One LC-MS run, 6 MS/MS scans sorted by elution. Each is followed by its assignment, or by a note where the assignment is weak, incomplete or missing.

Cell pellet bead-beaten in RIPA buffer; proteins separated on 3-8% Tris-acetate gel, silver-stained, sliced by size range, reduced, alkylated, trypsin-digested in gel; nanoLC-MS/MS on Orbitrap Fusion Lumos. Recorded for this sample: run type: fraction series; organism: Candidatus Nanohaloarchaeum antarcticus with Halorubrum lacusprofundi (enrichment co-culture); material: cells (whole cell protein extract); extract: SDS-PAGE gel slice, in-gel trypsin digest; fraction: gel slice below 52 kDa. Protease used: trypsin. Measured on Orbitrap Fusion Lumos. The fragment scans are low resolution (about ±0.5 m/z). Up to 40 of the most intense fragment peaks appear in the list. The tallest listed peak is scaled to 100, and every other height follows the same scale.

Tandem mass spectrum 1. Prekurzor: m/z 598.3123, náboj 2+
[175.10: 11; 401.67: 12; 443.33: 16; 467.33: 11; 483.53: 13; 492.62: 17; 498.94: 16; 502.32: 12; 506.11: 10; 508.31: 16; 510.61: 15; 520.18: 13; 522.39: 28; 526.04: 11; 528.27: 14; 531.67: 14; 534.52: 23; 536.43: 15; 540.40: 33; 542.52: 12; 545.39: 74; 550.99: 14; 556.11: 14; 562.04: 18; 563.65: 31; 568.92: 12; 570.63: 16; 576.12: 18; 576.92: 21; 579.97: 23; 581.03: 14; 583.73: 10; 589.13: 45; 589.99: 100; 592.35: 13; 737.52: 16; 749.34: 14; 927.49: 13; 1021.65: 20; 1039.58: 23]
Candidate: not identified

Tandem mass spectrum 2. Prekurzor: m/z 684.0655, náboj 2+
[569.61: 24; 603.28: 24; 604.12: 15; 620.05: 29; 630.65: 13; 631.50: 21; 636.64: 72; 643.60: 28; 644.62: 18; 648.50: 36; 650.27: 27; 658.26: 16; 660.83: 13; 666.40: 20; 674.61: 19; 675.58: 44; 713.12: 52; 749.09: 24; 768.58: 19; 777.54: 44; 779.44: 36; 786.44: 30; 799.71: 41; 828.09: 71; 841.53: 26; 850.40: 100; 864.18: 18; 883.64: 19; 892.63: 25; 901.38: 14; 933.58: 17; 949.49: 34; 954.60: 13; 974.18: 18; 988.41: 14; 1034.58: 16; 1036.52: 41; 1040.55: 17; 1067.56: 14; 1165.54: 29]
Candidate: unidentified

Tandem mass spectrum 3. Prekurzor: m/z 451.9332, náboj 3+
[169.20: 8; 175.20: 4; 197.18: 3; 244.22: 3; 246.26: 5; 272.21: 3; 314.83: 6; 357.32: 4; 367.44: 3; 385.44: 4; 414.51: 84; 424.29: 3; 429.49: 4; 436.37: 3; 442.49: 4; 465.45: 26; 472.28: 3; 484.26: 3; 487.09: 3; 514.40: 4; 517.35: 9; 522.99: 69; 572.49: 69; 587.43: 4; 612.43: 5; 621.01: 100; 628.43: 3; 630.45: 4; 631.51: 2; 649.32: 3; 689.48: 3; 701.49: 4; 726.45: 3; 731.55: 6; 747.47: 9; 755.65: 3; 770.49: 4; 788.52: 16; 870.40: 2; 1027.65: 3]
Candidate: IPVDSVDRVVVR
Probability: 98%
Modified residues: none
Annotation: 621.01: y(11)^2+, 414.51: y(11)^3+, 522.99: y(9)^2+, 572.49: y(10)^2+, 465.45: y(8)^2+, 314.83: y(5)^2+, 175.20: y(1), 628.43: y(5), 472.28: y(4)

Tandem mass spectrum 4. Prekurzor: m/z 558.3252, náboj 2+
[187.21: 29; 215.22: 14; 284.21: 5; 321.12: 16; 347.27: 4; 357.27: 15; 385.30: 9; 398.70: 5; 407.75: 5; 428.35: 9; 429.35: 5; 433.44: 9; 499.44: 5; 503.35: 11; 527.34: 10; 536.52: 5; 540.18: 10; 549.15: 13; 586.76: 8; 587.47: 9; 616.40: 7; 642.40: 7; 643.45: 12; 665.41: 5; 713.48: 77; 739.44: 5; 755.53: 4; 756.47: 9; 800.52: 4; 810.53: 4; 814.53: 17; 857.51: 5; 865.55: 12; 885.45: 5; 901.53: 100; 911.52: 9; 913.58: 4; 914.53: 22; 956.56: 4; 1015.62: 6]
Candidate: TLSTPIGVATR
Probability: 95%
Modified residues: none
Annotation: 901.53: y(9), 713.48: y(7), 187.21: a(2), 814.53: y(8), 357.27: y(7)^2+, 215.22: b(2), 549.15: p-H2O^2+, 503.35: y(5), 428.35: y(4)-H2O, 385.30: b(4)-H2O, 642.40: a(7), 616.40: y(6), 407.75: y(8)^2+, 284.21: b(3)-H2O, 347.27: y(3), 913.58: a(10)

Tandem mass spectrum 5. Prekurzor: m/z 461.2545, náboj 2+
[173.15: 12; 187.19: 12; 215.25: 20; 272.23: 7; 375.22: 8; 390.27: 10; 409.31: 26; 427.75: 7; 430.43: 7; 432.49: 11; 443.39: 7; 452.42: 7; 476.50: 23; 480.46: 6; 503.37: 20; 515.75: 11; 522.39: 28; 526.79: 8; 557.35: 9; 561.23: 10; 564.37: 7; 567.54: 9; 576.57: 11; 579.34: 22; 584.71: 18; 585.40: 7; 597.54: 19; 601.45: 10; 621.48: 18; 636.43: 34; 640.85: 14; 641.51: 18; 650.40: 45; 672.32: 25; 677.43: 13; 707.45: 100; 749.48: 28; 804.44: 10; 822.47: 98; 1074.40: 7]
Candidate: VDAGFTALK
Probability: 85%
Modified residues: none
Annotation: 707.45: y(7), 822.47: y(8), 636.43: y(6), 579.34: y(5), 215.25: b(2), 187.19: a(2), 432.49: y(4), 804.44: y(8)-H2O, 452.42: p-H2O^2+

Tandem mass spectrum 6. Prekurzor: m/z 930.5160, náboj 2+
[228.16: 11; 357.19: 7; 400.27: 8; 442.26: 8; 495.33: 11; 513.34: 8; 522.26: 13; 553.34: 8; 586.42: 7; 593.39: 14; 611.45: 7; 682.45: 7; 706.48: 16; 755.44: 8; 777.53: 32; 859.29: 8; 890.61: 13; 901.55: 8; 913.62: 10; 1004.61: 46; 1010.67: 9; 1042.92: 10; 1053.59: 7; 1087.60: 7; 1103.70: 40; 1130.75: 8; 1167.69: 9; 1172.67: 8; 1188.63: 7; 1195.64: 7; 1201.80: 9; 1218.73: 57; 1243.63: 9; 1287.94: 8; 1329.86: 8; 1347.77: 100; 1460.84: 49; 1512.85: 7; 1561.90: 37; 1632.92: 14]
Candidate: no confident match